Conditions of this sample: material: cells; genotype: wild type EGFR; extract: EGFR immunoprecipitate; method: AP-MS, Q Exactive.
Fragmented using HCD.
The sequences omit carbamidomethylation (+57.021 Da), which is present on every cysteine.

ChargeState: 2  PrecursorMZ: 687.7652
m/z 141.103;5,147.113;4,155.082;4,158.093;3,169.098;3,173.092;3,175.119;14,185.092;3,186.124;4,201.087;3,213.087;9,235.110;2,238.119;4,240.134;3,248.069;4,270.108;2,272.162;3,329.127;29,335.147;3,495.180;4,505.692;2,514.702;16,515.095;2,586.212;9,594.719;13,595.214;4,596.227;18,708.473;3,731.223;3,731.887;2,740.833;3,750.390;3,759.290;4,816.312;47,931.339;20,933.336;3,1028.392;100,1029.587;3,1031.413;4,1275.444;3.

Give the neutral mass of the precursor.
Evaluating 2 × (m/z − 1.00728) gives 1373.516 Da.

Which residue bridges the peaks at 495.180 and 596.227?
The observed gap, 101.047, agrees with the residue mass of threonine (T), 101.048.

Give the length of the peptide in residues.
Length: 11 residues.

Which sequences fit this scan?
VSCPDGYTCCR [firm]

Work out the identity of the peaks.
{"y1-NH3": 158.093, "b2-H2O": 169.098, "y1": 175.119, "internal PD-CO": 185.092, "internal PD": 213.087, "internal SC": 248.069, "internal PDG": 270.108, "b3-H2O": 329.127, "y2": 335.147, "y3": 495.180, "y8-H2O^2": 505.692, "y8^2": 514.702, "y9^2": 594.719, "y4": 596.227, "y5": 759.290, "y6": 816.312, "y7": 931.339, "y8": 1028.392, "y10": 1275.444}

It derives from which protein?
Progranulin (GRN, P28799), residues 288 to 298.

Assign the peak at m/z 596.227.
That peak, m/z 596.227, is y4: the last 4 residues (TCCR), charge 1+.